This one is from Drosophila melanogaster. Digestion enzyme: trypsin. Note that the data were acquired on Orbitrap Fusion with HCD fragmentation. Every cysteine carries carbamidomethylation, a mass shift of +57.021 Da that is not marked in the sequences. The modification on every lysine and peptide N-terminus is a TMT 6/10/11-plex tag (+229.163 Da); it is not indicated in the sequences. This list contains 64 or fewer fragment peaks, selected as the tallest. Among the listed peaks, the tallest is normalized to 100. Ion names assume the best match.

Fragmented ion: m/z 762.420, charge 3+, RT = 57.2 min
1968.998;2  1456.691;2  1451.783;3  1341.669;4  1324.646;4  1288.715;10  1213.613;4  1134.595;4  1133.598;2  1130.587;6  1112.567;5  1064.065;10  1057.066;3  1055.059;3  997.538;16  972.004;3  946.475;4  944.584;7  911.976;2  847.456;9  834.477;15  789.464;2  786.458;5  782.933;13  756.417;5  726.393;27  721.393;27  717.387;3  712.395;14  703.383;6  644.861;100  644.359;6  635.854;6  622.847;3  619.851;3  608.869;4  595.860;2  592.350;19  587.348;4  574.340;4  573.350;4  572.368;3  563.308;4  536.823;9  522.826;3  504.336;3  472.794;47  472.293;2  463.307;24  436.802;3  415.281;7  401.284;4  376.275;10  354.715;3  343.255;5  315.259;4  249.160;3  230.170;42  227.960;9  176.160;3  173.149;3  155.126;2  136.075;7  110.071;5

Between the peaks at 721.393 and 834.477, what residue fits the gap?
The observed gap, 113.084, agrees with the residue mass of leucine or isoleucine (L/I), 113.084.

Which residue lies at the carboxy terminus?
Lysine, symbol K.

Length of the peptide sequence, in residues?
13 amino acid residues.

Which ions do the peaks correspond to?
376.275 (y1) | 463.307 (y2) | 592.350 (y3) | 721.393 (y4) | 834.477 (y5) | 997.538 (y6) | 1112.567 (y7) | 1213.613 (y8) | 1341.669 (y9) | 1456.691 (y10) | 972.004 (y12²⁺) | 343.255 (b1) | 415.281 (b3²⁺) | 944.584 (b4) | 472.794 (b4²⁺) | 536.823 (b5²⁺) | 587.348 (b6²⁺) | 1288.715 (b7) | 644.861 (b7²⁺) | 1451.783 (b8) | 726.393 (b8²⁺) | 782.933 (b9²⁺) | 847.456 (b10²⁺) | 911.976 (b11²⁺) | 574.340 (y3-H2O) | 703.383 (y4-H2O) | 1324.646 (y9-NH3) | 635.854 (b7-H2O²⁺) | 717.387 (b8-H2O²⁺) | 315.259 (a1) | 756.417 (prec-H2O³⁺) | 136.075 (Imm-Y) | 230.170 (intact tag)

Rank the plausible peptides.
IKEDQTDYLEESK (prob. 0.99)

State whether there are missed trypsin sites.
Missed sites: 1, after K2.

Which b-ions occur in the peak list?
b1, b3, b4, b5, b6, b7, b8, b9, b10 and b11.

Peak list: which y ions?
y1, y2, y3, y4, y5, y6, y7, y8, y9, y10 and y12.

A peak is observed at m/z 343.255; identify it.
m/z 343.255 represents b1, namely the first residue (I), charge 1+.